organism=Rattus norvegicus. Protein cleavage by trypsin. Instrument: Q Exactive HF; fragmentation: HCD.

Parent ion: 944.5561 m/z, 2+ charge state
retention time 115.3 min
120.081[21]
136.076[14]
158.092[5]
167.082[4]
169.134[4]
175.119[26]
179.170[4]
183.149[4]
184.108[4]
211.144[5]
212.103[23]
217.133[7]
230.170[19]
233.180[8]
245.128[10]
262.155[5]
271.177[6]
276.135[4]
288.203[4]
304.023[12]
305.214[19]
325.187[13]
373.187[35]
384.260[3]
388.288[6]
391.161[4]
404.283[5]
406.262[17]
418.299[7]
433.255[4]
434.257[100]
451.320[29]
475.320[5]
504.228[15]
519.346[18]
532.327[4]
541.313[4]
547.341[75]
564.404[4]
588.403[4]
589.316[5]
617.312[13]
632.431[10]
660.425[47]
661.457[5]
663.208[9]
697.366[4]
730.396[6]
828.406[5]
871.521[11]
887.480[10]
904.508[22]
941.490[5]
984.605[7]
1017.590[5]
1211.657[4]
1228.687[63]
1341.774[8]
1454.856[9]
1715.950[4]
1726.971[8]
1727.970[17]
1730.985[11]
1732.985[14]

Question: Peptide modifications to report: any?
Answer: Yes, the peptide has a TMTpro tag on the N-terminus.

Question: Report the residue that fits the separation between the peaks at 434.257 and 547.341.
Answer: The spacing of 113.084 matches leucine or isoleucine (L/I), whose residue mass is 113.084.

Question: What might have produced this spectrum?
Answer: [TMTpro]-ELIPNIPFQMLLR - 0.99

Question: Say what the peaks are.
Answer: 175.119 y_1 | 288.203 y_2 | 532.327 y_4 | 904.508 y_7 | 1017.590 y_8 | 1228.687 y_10 | 1341.774 y_11 | 1454.856 y_12 | 434.257 b_1 | 547.341 b_2 | 660.425 b_3 | 871.521 b_5 | 984.605 b_6 | 158.092 y_1-NH3 | 271.177 y_2-NH3 | 384.260 y_3-NH3 | 887.480 y_7-NH3 | 1211.657 y_10-NH3 | 406.262 a_1 | 519.346 a_2 | 632.431 a_3 | 183.149 int. IP-CO | 184.108 int. PN-CO | 211.144 int. IP | 212.103 int. PN | 217.133 int. PF-CO | 245.128 int. PF | 276.135 int. FQ | 325.187 int. IPN | 373.187 int. PFQ | 504.228 int. PFQM | 617.312 int. PFQML | 697.366 int. PNIPFQ | 730.396 int. PFQMLL | 120.081 imm. F | 305.214 cleaved tag

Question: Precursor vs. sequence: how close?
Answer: The m/z calculates to 944.5561, so the error is 0.0 ppm.

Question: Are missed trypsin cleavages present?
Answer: Zero.